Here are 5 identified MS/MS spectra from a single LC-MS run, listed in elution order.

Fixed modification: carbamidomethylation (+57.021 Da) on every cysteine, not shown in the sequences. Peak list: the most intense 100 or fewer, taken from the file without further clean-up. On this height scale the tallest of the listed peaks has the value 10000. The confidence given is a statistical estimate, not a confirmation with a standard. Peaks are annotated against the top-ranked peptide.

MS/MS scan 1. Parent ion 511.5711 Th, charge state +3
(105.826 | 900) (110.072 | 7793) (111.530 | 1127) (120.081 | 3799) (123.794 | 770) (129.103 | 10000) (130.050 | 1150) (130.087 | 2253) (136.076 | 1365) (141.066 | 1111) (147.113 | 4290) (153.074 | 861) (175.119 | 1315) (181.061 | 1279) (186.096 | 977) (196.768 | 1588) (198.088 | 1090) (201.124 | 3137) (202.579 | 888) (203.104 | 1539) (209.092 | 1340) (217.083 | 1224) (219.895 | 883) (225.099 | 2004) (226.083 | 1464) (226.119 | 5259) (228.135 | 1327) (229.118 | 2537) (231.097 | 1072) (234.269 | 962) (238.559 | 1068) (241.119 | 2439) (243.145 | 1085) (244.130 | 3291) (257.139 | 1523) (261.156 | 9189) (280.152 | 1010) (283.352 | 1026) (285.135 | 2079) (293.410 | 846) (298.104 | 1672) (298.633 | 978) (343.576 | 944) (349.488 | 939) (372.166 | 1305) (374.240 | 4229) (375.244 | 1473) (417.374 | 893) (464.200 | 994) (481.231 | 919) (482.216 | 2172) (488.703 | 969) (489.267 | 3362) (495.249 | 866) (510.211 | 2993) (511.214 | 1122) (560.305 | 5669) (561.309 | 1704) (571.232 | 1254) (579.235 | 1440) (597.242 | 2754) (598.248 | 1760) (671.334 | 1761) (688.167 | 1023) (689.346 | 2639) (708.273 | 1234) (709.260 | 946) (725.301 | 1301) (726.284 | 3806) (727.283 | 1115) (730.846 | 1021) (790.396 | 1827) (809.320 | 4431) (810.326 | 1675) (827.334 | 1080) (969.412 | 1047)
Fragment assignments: 129.103 y1-H2O, 261.156 y2, 110.072 immonium H, 560.305 y5, 147.113 y1, 374.240 y3, 726.284 b6-NH3, 120.081 immonium F, 489.267 y4, 244.130 y2-NH3, 201.124 int DI-CO, 597.242 b5-NH3, 689.346 y6, 229.118 int DI, 130.087 y1-NH3, 285.135 int FH, 225.099 b2-H2O, 790.396 y7, 671.334 y6-H2O, 598.248 b5-NH3+i, 561.309 y5+i, 203.104 int ET-CO, 257.139 int FH-CO, 375.244 y3+i, 226.083 b2-NH3, 228.135 int IN, 372.166 int FHS, 725.301 b6-H2O, 571.232 b10-H2O^2, 217.083 int SE, 727.283 b6-NH3+i, 243.145 y2-H2O, 827.334 b7-NH3, 231.097 int ET, 298.633 b5-H2O^2
Plausible peptides:
1) QNFHSETEADINK, 99%
PTMs: none | Precursor mass error: +0.8 ppm | Share of listed intensity explained: 63% | Measured neutral mass: 1531.691 Da | Stretches of unproven order: Q1-E6

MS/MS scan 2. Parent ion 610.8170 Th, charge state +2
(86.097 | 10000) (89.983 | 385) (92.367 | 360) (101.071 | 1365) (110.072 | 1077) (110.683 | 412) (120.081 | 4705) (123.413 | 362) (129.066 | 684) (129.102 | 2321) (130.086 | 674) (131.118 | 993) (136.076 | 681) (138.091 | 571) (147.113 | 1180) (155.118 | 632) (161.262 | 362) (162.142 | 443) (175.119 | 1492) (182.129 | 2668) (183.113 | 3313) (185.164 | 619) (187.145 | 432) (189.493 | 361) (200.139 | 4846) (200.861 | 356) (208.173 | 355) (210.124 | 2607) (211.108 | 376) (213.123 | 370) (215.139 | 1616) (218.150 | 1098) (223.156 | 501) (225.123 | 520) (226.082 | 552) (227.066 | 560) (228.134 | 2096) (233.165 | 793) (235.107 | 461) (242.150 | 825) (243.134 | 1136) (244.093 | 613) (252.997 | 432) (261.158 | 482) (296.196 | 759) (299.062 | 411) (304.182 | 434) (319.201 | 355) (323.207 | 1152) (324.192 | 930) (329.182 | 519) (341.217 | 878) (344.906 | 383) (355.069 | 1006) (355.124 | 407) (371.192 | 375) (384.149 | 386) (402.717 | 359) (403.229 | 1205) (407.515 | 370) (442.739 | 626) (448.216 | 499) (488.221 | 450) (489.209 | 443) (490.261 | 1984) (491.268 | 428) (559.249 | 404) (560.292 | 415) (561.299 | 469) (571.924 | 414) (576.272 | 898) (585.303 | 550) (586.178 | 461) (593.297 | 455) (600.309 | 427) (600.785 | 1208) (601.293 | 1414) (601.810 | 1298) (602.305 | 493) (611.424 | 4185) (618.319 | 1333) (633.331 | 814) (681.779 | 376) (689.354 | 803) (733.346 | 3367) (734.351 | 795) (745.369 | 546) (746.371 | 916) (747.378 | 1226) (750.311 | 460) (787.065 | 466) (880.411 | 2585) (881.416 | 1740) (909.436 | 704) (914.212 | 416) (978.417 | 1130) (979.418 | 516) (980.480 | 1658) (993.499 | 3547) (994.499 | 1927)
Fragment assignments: 86.097 immonium L/I, 200.139 a2, 120.081 immonium F, 993.499 y9, 733.346 y7, 210.124 b2-H2O, 880.411 y8, 129.102 y1-H2O, 228.134 b2, 490.261 y5, 994.499 y9+i, 881.416 y8+i, 601.293 y6-NH3, 101.071 a1, 618.319 y6, 601.810 p-H2O^2, 403.229 y4, 147.113 y1, 323.207 b3-H2O, 218.150 y2, 324.192 b3-NH3, 341.217 b3, 734.351 y7+i, 233.165 int LF-CO, 130.086 y1-NH3, 244.093 int DQ, 585.303 b5-H2O, 329.182 y3-NH3, 602.305 p-NH3^2, 261.158 int LF, 491.268 y5+i, 600.309 y6-H2O, 211.108 b2-NH3
Plausible peptides:
1) QVLFDQSGQAK, 99%
PTMs: none | Precursor mass error: -0.2 ppm | Share of listed intensity explained: 55% | Protein: Major vault protein (mvp, A0A8C4DMN4) | Measured neutral mass: 1219.619 Da | Stretches of unproven order: Q1-V2, G8-Q9

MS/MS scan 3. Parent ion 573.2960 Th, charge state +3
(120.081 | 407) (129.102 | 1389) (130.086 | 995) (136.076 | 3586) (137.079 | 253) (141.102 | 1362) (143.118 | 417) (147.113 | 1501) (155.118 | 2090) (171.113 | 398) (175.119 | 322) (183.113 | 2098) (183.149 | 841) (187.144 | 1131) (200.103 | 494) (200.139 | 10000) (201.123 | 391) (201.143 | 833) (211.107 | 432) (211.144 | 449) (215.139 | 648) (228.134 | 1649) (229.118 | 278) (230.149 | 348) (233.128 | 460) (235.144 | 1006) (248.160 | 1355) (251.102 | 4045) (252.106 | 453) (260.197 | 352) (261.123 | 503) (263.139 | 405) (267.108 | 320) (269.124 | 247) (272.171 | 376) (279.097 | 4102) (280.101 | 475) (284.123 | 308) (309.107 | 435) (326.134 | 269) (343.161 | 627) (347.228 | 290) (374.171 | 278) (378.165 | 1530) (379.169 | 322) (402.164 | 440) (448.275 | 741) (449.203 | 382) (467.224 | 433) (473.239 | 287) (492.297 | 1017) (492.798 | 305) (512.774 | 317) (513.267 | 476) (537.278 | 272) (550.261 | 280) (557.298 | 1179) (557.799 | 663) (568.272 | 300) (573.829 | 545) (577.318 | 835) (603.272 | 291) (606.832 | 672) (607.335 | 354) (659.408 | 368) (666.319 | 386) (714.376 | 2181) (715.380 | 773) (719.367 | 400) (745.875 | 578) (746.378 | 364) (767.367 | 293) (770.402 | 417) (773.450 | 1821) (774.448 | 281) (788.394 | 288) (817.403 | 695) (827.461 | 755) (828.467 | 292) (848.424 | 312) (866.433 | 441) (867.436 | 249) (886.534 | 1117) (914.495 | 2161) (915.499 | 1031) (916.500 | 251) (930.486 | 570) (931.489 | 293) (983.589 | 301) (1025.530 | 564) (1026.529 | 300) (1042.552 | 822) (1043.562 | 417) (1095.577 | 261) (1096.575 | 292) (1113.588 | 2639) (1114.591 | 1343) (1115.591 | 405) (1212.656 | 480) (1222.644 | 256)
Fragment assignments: 200.139 a2, 279.097 int DY, 251.102 int DY-CO, 136.076 immonium Y, 1113.588 y10, 714.376 y6, 914.495 y8, 183.113 int SI-H2O, 228.134 b2, 378.165 int DYV, 147.113 y1, 129.102 y1-H2O, 248.160 y2, 1114.591 y10+i, 557.298 y10^2, 915.499 y8+i, 235.144 int YV-CO, 130.086 y1-NH3, 577.318 y5, 201.143 a2+i, 1042.552 y9, 715.380 y6+i, 827.461 y7, 448.275 y4, 606.832 y11^2, 557.799 y10^2+i, 343.161 b3, 745.875 y13^2, 1025.530 y9-NH3, 200.103 int AQ, 1212.656 y11, 513.267 y9-NH3^2, 280.101 int DY+i, 252.106 int DY-CO+i, 467.224 int SIHE, 211.107 b2-NH3, 1043.562 y9+i, 143.118 int VA-CO, 1115.591 y10+2i, 263.139 int YV, 171.113 int VA, 201.123 int SI, 449.203 int DYVA, 746.378 y13^2+i, 607.335 y11^2+i, 230.149 y2-H2O, 379.169 int DYV+i, 267.108 int HE, 512.774 y9-H2O^2, 1026.529 y9-NH3+i, 828.467 y7+i, 1096.575 y10-H2O+i, 347.228 y3, 229.118 int ID, 326.134 b3-NH3, 1095.577 y10-H2O, 137.079 immonium Y+i, 916.500 y8+2i
Plausible peptides:
1) NIDYVAQSIHETVTK, 99%
PTMs: none | Precursor mass error: -1.2 ppm | Share of listed intensity explained: 73% | Measured neutral mass: 1716.866 Da | Stretches of unproven order: N1-I2
Likely interfering peptide: YPINSVNVLK, charge 2, m/z 573.83; its peaks: 260.197 y2, 261.123 b2, 659.408 y6, 773.450 y7, 788.394 b7, 886.534 y8, 983.589 y9

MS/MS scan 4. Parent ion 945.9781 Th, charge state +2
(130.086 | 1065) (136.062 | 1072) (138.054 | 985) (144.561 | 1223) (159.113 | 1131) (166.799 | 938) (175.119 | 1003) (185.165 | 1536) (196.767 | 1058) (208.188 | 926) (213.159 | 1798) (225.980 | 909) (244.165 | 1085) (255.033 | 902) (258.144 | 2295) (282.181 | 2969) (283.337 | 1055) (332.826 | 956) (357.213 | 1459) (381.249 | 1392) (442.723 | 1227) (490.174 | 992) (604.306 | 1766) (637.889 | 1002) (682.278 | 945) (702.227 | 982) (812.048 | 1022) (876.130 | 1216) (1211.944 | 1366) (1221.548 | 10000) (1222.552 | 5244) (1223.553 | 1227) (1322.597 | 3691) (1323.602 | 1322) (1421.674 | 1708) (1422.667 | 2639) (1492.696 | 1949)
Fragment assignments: 1221.548 y12, 1222.552 y12+i, 1322.597 y13, 282.181 b3-H2O, 1422.667 y14+i, 258.144 int SVA, 1492.696 y15, 213.159 b2, 604.306 y6, 1421.674 y14, 185.165 a2, 357.213 int SVAV, 381.249 b4-H2O, 1323.602 y13+i, 1223.553 y12+2i, 175.119 y1
Plausible peptides:
1) VISVAVTPNGYADAVSGDR, 90%
PTMs: none | Precursor mass error: -3.5 ppm | Share of listed intensity explained: 66% | Protein: JmjC domain-containing protein (jmjd7, A0A8P4GDZ5) | Measured neutral mass: 1889.942 Da | Stretches of unproven order: V1-I2, S3-V4, P8-D13, A14-D18

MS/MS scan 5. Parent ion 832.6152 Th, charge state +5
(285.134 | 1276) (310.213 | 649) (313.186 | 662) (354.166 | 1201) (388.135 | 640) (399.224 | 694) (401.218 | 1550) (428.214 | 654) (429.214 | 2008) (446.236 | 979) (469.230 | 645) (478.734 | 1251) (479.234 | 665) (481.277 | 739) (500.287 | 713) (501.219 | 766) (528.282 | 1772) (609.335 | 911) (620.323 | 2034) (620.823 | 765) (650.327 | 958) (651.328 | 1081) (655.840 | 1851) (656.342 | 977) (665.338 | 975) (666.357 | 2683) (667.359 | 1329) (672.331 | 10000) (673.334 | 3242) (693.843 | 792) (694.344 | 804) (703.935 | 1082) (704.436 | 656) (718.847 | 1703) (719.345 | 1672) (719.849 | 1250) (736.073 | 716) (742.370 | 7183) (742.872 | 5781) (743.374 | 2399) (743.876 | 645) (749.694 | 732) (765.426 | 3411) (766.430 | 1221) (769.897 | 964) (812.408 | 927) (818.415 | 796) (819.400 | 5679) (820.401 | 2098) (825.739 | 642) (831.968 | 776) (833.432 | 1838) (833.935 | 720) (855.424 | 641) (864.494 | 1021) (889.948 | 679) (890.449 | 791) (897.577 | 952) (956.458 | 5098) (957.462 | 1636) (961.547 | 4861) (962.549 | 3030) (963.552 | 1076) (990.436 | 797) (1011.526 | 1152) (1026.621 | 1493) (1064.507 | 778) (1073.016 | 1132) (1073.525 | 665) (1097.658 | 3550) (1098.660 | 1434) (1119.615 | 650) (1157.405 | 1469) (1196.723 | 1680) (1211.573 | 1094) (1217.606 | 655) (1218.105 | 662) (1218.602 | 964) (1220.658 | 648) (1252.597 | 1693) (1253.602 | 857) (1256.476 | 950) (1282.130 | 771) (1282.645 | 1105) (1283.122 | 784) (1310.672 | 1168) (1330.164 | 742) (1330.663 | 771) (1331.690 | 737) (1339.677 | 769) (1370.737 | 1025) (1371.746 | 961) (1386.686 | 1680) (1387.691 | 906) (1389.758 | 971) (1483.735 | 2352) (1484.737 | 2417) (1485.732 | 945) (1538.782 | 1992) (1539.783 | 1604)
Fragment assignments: 672.331 y6, 742.370 y13^2, 742.872 y13^2+i, 819.400 y7, 956.458 y8, 673.334 y6+i, 1484.737 y13+i, 743.374 y13^2+2i, 1483.735 y13, 820.401 y7+i, 429.214 y4-NH3, 528.282 int PPAYV, 1386.686 y12, 957.462 y8+i, 478.734 y8^2, 354.166 b3-H2O, 446.236 y4, 665.338 int PPAYVH, 1485.732 y13+2i, 1387.691 y12+i, 694.344 y12^2+i, 693.843 y12^2, 890.449 y16-NH3^2+i, 1282.130 b22^2, 501.219 b4, 889.948 y16-NH3^2, 479.234 y8^2+i, 313.186 int QAL, 743.876 y13^2+3i, 388.135 int EEE
Plausible peptides:
1) EIEEEIQSHHPLIDSLHEQVQALPPAYVHFPEVDGR, 90%
PTMs: none | Precursor mass error: -1.2 ppm | Share of listed intensity explained: 44% | Protein: Spectrin beta chain (sptbn2, A0A8C4DBY1) | Measured neutral mass: 4158.040 Da | Stretches of unproven order: E1-E4, E5-A22, P25-V28, P31-E32, V33-R36

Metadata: Species: Dicentrarchus labrax. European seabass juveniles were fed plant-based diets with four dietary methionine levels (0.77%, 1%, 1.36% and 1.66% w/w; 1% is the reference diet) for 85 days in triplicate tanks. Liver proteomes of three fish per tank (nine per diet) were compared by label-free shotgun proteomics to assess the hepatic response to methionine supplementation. Experimental condition: material: liver; time: 85 days of feeding. Proteolytic enzyme: trypsin. Instrument used: Q Exactive.